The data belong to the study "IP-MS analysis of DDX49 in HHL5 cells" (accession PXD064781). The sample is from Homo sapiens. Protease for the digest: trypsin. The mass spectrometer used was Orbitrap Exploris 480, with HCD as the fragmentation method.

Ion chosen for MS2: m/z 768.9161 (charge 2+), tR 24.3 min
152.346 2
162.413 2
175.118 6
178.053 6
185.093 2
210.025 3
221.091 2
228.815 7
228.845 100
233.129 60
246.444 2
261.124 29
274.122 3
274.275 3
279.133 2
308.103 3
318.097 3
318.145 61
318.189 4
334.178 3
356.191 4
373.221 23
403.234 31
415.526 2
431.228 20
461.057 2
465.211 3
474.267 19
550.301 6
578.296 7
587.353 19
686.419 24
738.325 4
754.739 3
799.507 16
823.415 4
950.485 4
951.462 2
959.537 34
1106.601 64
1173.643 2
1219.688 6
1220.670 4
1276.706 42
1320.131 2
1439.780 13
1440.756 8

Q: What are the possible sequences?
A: PYGIFC[Carbamidomethyl]LVLTPTR (almost certain)

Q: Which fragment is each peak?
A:
| m/z | ion |
|---|---|
| 175.12 | y1 |
| 373.22 | y3 |
| 474.27 | y4 |
| 587.35 | y5 |
| 686.42 | y6 |
| 799.51 | y7 |
| 959.54 | y8 |
| 1106.60 | y9 |
| 1219.69 | y10 |
| 1276.71 | y11 |
| 1439.78 | y12 |
| 261.12 | b2 |
| 318.15 | b3 |
| 431.23 | b4 |
| 578.30 | b5 |
| 738.33 | b6 |
| 950.49 | b8 |
| 356.19 | y3-NH3 |
| 233.13 | a2 |
| 403.23 | a4 |
| 550.30 | a5 |
| 221.09 | int(YG) |
| 274.12 | int(C[Carbamidomethyl]L) |
| 334.18 | int(YGI) |